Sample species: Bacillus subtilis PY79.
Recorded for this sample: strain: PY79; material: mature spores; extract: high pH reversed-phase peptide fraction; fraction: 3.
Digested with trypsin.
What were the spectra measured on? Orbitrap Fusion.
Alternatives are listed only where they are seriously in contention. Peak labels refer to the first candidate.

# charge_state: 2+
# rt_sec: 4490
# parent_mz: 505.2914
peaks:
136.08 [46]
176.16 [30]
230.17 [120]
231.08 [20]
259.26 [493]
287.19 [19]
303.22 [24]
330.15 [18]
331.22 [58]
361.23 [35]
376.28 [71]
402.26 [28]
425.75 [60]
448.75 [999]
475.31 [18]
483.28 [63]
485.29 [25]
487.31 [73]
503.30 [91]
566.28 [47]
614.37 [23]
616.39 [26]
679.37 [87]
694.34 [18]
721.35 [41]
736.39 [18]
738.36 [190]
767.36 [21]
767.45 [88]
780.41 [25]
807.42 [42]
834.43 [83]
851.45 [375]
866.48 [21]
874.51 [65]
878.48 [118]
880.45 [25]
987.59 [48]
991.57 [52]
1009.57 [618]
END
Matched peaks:
  230.17 intact tag
  303.22 a1
  331.22 b1
  614.37 b4
  679.37 y6
  878.48 b6
  1009.57 prec
Peptide call: (+229.16)-TPVSLEL + a sodium ion in place of a proton (+21.982 Da) (site open) [very low]
Observed mass: 1008.568 Da